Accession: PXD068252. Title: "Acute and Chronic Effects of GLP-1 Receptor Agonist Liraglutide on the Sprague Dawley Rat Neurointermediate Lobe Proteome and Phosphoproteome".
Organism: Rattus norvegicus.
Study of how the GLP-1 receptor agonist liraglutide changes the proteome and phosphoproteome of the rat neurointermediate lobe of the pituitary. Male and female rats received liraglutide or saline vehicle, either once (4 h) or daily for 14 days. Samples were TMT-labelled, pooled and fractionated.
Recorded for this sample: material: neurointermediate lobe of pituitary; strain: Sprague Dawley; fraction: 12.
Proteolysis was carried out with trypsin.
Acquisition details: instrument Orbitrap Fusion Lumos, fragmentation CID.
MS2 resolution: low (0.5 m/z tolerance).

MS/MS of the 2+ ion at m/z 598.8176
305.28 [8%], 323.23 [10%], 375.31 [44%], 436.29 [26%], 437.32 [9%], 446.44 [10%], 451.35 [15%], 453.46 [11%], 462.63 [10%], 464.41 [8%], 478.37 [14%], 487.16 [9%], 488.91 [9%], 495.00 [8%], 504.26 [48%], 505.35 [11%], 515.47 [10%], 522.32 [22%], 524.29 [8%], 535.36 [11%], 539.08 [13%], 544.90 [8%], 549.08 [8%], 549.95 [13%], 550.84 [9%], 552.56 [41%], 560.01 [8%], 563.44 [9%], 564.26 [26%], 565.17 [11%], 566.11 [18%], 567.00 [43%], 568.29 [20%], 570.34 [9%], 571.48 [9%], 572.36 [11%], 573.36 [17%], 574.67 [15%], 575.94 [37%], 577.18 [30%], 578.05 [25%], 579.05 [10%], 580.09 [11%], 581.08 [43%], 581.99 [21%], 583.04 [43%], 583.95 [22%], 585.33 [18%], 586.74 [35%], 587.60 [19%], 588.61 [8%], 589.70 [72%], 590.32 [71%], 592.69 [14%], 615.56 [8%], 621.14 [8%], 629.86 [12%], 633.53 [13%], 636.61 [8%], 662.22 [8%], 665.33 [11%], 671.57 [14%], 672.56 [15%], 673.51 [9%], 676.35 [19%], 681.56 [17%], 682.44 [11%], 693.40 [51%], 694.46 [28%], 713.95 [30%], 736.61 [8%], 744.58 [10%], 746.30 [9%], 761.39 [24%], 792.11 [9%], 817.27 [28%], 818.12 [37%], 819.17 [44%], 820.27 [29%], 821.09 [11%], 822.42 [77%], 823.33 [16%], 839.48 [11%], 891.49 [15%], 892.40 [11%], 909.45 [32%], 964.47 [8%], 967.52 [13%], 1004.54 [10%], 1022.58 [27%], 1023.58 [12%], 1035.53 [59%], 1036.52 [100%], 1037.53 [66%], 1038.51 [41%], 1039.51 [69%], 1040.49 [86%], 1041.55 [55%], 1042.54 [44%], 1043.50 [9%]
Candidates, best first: {"(+304.21)-MQEESLR": "very likely", "(+304.21)-MQEEVTR": "long shot"}
Another sequence also explains some of the peaks.
Formula: C43[13C]7H86N12[15N]2O17S | Precursor mass error: +1.2 ppm | Matched intensity: 24% | Bond coverage: 6 of 6 | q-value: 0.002 | Protein's organism: Rattus norvegicus | Observed mass: 1195.621 Da
Labelled peaks, assuming the first:
m/z 375.31: y(3)
m/z 436.29: b(1)
m/z 437.32: b(1) isotope
m/z 504.26: y(4)
m/z 505.35: y(4) isotope
m/z 564.26: b(2)
m/z 565.17: b(2) isotope
m/z 589.70: precursor-H2O(2+)
m/z 665.33: a(3)
m/z 676.35: b(3)-NH3
m/z 693.40: b(3)
m/z 694.46: b(3) isotope
m/z 761.39: y(6)
m/z 822.42: b(4)
m/z 823.33: b(4) isotope
m/z 909.45: b(5)
m/z 1004.54: b(6)-H2O
m/z 1022.58: b(6)
m/z 1023.58: b(6) isotope